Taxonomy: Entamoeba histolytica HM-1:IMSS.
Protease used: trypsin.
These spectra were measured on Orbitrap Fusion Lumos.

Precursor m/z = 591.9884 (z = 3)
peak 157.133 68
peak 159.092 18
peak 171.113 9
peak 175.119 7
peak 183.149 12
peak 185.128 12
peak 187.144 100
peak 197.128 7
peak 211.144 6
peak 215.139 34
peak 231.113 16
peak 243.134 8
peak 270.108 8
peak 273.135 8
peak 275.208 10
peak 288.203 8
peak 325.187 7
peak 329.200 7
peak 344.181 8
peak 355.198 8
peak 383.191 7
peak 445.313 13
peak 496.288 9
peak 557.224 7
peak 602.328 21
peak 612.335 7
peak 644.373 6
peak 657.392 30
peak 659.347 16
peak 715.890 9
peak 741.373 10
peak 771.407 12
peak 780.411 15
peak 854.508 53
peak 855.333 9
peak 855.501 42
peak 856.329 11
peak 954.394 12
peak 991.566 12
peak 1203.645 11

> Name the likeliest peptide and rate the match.
#1 TLEINPDHPIVQELR [99%]

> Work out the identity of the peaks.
[(175.12, "y1"), (288.20, "y2"), (644.37, "y5"), (854.51, "y7"), (991.57, "y8"), (496.29, "y8++"), (1203.65, "y10"), (602.33, "y10++"), (659.35, "y11++"), (715.89, "y12++"), (780.41, "y13++"), (215.14, "b2"), (344.18, "b3"), (771.41, "y13-H2O++"), (197.13, "b2-H2O"), (187.14, "a2"), (183.15, "PI-CO internal"), (211.14, "PI internal"), (243.13, "LE internal"), (325.19, "INP internal")]

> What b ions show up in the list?
b2 and b3.

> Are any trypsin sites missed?
There are none.

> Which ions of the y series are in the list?
y1, y2, y5, y7, y8, y10, y11, y12 and y13.

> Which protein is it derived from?
Heat shock protein 90, putative (EHI_102270, C4MBP1), residues 624 to 638; it is shared, with other genes numbering 1.